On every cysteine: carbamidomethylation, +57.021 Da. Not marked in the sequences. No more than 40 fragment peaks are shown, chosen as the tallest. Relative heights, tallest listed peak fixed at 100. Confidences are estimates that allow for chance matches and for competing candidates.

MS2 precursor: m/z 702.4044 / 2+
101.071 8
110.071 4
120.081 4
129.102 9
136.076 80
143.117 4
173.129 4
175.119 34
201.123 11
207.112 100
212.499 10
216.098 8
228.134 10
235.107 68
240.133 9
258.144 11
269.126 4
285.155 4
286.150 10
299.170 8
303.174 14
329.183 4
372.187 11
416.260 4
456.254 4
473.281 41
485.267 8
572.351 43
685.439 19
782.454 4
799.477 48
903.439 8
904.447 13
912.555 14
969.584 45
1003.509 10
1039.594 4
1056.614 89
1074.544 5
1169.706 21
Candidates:
  AYLSGLNIVGLQR 99%
Mods: none; Formula: C63H106N18O18; Calculated monoisotopic mass: 1402.7932 Da; Error: +0.7 ppm; Share of listed intensity explained: 89%; Measured neutral mass: 1402.794 Da; Order not fixed by the main ion series: A1-Y2
Fragment ions: imm(Q) = 101.071 | imm(Y) = 136.076 | internal-LS-CO = 173.129 | y1 = 175.119 | internal-LS = 201.123 | a2 = 207.112 | internal-LN = 228.134 | b2 = 235.107 | internal-LSG-H2O = 240.133 | internal-LSG = 258.144 | internal-GLN = 285.155 | y2-NH3 = 286.150 | internal-GLQ = 299.170 | y2 = 303.174 | internal-SGLN = 372.187 | y3 = 416.260 | y4-NH3 = 456.254 | y4 = 473.281 | y5 = 572.351 | y6 = 685.439 | y7-NH3 = 782.454 | y7 = 799.477 | y8 = 912.555 | y9 = 969.584 | y10-NH3 = 1039.594 | y10 = 1056.614 | y11 = 1169.706

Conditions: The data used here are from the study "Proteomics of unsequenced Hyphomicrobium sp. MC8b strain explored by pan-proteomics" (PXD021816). Derived from Hyphomicrobium sp. MC8b. Sample details: strain: MC8b; material: cells; medium: mineral minimal medium; time: exponential phase; genome: PRJEB40967. For digestion, trypsin was used. Analysis was carried out on Q Exactive HF.